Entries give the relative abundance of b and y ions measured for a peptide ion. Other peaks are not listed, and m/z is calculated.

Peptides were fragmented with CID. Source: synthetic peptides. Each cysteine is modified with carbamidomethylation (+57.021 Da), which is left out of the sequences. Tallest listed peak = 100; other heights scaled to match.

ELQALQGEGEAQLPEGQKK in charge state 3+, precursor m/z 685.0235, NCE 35
202.14 1 y3^2
230.65 1 y4^2
243.13 1 b2
275.21 1 y2
295.17 1 y5^2
343.70 2 y6^2
371.19 2 b3
400.24 2 y7^2
403.27 1 y3
442.23 2 b4
460.29 2 y4
464.27 1 y8^2
555.31 5 b5
564.31 1 y10^2
589.33 1 y5
592.82 6 y11^2
657.34 2 y12^2
686.38 1 y6
749.88 100 y14^2
799.47 4 y7
806.42 58 y15^2
841.94 61 y16^2
869.44 1 b8
905.97 23 y17^2
926.46 1 b9
927.53 2 y8
953.98 1 b18^2
962.51 1 y18^2
998.56 2 y9
1055.50 1 b10
1126.54 1 b11
1127.61 1 y10
1184.63 1 y11
1254.60 1 b12
1367.68 1 b13
1370.69 1 y13

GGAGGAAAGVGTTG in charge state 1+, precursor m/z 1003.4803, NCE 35
300.13 1 b5
335.16 1 y4
371.17 2 b6
434.22 1 y5
442.20 4 b7
491.25 11 y6
513.24 25 b8
562.28 40 y7
570.26 16 b9
633.32 25 y8
669.33 100 b10
704.36 3 y9
726.35 27 b11
761.38 4 y10
818.40 21 y11
827.40 36 b12
889.44 8 y12
928.45 90 b13
946.46 4 y13

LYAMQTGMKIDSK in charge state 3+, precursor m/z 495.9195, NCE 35
147.11 1 y1
175.09 1 y3^2
234.14 6 y2
277.15 10 b2
348.19 2 b3
349.17 1 y3
361.20 1 y6^2
440.23 1 y8^2
462.26 1 y4
479.23 2 b4
504.26 1 y9^2
512.75 1 b9^2
569.78 7 y10^2
590.35 1 y5
605.30 100 y11^2
607.29 1 b5
626.81 15 b11^2
670.32 1 b12^2
686.83 13 y12^2
708.34 1 b6
721.39 1 y6
765.36 1 b7
778.41 1 y7
879.46 1 y8
896.40 1 b8
1007.52 1 y9
1024.50 1 b9
1209.60 1 y11

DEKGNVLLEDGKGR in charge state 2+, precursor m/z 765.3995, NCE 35
232.14 3 y2
245.08 1 b2
360.24 1 y3
373.17 2 b3
387.71 1 y7^2
417.26 42 y4
430.19 3 b4
435.24 1 b8^2
532.28 20 y5
544.24 5 b5
550.81 1 y10^2
557.27 1 b10^2
579.32 11 y11^2
643.30 64 b6
643.36 64 y12^2
649.83 1 b12^2
661.33 28 y6
678.34 1 b13^2
707.89 100 y13^2
756.39 71 b7
774.41 34 y7
869.47 14 b8
887.49 66 y8
986.56 18 y9
998.52 9 b9
1100.61 12 y10
1113.54 28 b10
1157.63 44 y11
1170.56 1 b11
1285.72 1 y12
1298.66 6 b12
1355.68 2 b13

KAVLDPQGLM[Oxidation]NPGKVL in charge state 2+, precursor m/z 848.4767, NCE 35
299.21 3 b3
359.27 1 y3
405.23 1 b8^2
412.29 7 b4
416.29 1 y4
444.25 1 y8^2
513.34 10 y5
527.32 67 b5
535.29 1 b10^2
585.32 3 y11^2
592.31 1 b11^2
624.37 1 b6
627.38 4 y6
642.83 1 y12^2
669.35 2 b13^2
699.38 2 y13^2
733.40 8 b14^2
748.91 1 y14^2
752.43 7 b7
774.42 13 y7
782.93 62 b15^2
784.43 6 y15^2
809.45 2 b8
887.50 1 y8
922.54 7 b9
944.52 5 y9
1069.57 7 b10
1072.58 1 y10
1169.63 100 y11
1183.61 22 b11
1280.67 1 b12
1284.66 10 y12
1337.69 3 b13
1397.75 5 y13
1465.78 1 b14
1496.81 2 y14
1564.85 1 b15
1567.85 2 y15

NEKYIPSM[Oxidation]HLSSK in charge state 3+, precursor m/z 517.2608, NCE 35
147.11 1 y1
186.60 1 b3^2
234.14 3 y2
244.09 8 b2
268.13 2 b4^2
286.16 5 y5^2
321.18 9 y3
324.67 1 b5^2
359.68 5 y6^2
372.19 4 b3
373.20 3 b6^2
416.71 4 b7^2
434.26 13 y4
451.72 57 y8^2
490.23 56 b8^2
508.27 100 y9^2
535.25 10 b4
558.76 9 b9^2
571.32 16 y5
589.80 8 y10^2
615.30 11 b10^2
648.34 28 b5
653.84 42 y11^2
658.82 7 b11^2
702.33 12 b12^2
718.36 15 y6
718.37 15 y12^2
745.39 2 b6
805.39 7 y7
832.42 3 b7
902.44 15 y8
979.46 2 b8
1015.52 1 y9
1116.51 1 b9
1178.59 1 y10

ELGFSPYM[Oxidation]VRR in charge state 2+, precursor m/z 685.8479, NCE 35
243.13 23 b2
300.16 2 b3
331.22 3 y2
419.22 5 y6^2
430.29 5 y3
447.22 1 b4
462.74 5 y7^2
534.26 4 b5
536.27 3 y8^2
564.78 6 y9^2
577.32 3 y4
621.33 100 y10^2
631.31 1 b6
740.39 1 y5
794.37 1 b7
837.44 5 y6
924.47 4 y7
941.41 1 b8
1040.48 1 b9
1071.54 1 y8
1128.56 21 y9
1196.58 13 b10
1241.65 1 y10

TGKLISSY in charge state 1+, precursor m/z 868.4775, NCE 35
269.11 2 y2
287.17 8 b3
356.15 5 y3
400.26 36 b4
469.23 5 y4
513.34 100 b5
582.31 16 y5
600.37 43 b6
687.40 64 b7
710.41 16 y6
767.43 1 y7

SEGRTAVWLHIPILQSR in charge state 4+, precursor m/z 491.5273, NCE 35
175.12 2 y1
195.61 1 y3^2
217.08 12 b2
252.15 8 y4^2
262.15 10 y2
266.13 1 b5^2
274.10 1 b3
301.65 5 b6^2
308.69 1 y5^2
351.18 10 b7^2
357.22 57 y6^2
359.56 1 y9^3
379.86 7 b10^3
390.21 42 y3
413.76 6 y7^2
417.56 30 b11^3
421.58 9 y10^3
430.20 4 b4
444.22 6 b8^2
449.91 10 b12^3
454.61 11 y11^3
478.29 12 y12^3
482.29 15 y8^2
500.76 1 b9^2
503.29 27 y4
511.97 1 y13^3
525.30 7 b14^3
531.25 2 b5
538.83 11 y9^2
569.29 37 b10^2
583.01 100 y15^3
602.29 8 b6
625.84 38 b11^2
626.02 38 y16^3
631.87 29 y10^2
674.36 24 b12^2
681.41 9 y11^2
701.36 6 b7
713.43 25 y6
716.92 2 y12^2
730.90 94 b13^2
767.45 1 y13^2
787.45 9 b14^2
826.51 1 y7
845.50 1 y14^2
851.48 1 b15^2
874.01 1 y15^2
887.44 1 b8
894.99 1 b16^2
963.57 1 y8
1000.52 1 b9
1076.66 1 y9
1137.58 1 b10
1250.66 1 b11

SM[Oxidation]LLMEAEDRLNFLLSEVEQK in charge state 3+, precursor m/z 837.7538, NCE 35
235.07 1 b2
275.17 3 y2
348.16 13 b3
404.21 7 y3
416.72 1 y7^2
461.24 13 b4
473.27 1 y8^2
503.28 13 y4
546.80 1 y9^2
592.28 8 b5
596.77 12 b10^2
632.33 18 y5
653.31 9 b11^2
660.36 2 y11^2
710.33 20 b12^2
719.36 67 y6
721.33 9 b6
738.41 8 y12^2
783.87 54 b13^2
792.36 8 b7
795.93 13 y13^2
832.44 12 y7
840.41 1 b14^2
860.45 24 y14^2
895.97 33 y15^2
896.95 49 b15^2
921.41 4 b8
940.47 16 b16^2
945.53 32 y8
960.49 49 y16^2
1004.99 9 b17^2
1026.01 100 y17^2
1036.43 3 b9
1054.52 27 b18^2
1082.55 54 y18^2
1092.59 16 y9
1119.05 15 b19^2
1139.09 95 y19^2
1183.07 17 b20^2
1192.53 4 b10
1206.64 12 y10
1305.62 5 b11
1319.72 2 y11
1419.66 3 b12
1475.82 1 y12
1566.73 1 b13
1679.81 1 b14
1790.93 1 y15
1792.90 1 b15

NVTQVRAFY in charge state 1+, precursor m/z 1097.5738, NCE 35
315.17 2 b3
329.15 2 y2
400.19 2 y3
443.22 10 b4
542.29 20 b5
556.29 17 y4
655.36 20 y5
698.39 100 b6
769.43 42 b7
783.41 16 y6
884.46 15 y7
916.50 75 b8
983.53 10 y8

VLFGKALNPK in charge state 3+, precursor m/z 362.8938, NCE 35
122.59 1 y2^2
147.11 1 y1
213.16 37 b2
236.15 1 y4^2
244.17 2 y2
271.67 1 y5^2
273.18 1 b5^2
335.72 3 y6^2
358.21 1 y3
360.23 1 b3
364.23 1 y7^2
365.24 1 b7^2
417.25 1 b4
437.76 45 y8^2
471.29 2 y4
494.30 100 y9^2
542.33 5 y5
545.34 1 b5
616.38 1 b6
670.42 1 y6
727.45 1 y7
729.47 1 b7
843.51 1 b8
874.51 1 y8

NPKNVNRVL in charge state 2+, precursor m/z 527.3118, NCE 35
212.10 2 b2
231.17 1 y2
251.16 1 y4^2
300.70 1 y5^2
334.18 1 b6^2
340.20 5 b3
357.72 1 y6^2
387.27 3 y3
412.23 8 b7^2
421.76 100 y7^2
454.24 7 b4
461.76 15 b8^2
470.29 58 y8^2
501.31 13 y4
553.31 2 b5
600.38 17 y5
667.35 1 b6
714.43 63 y6
823.45 1 b7
842.52 8 y7
922.52 1 b8
939.57 1 y8

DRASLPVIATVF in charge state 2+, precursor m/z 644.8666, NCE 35
265.15 22 y2
272.14 2 b2
343.17 1 b3
366.20 10 y3
370.21 1 b7^2
426.75 10 b8^2
430.20 3 b4
437.24 21 y4
462.27 12 b9^2
512.79 71 b10^2
543.29 34 b5
550.32 15 y5
562.33 100 b11^2
587.35 6 y11^2
649.39 1 y6
739.41 26 b7
746.44 33 y7
852.49 57 b8
859.53 4 y8
923.53 38 b9
946.56 3 y9
1017.60 1 y10
1024.58 39 b10
1123.65 6 b11
1173.70 1 y11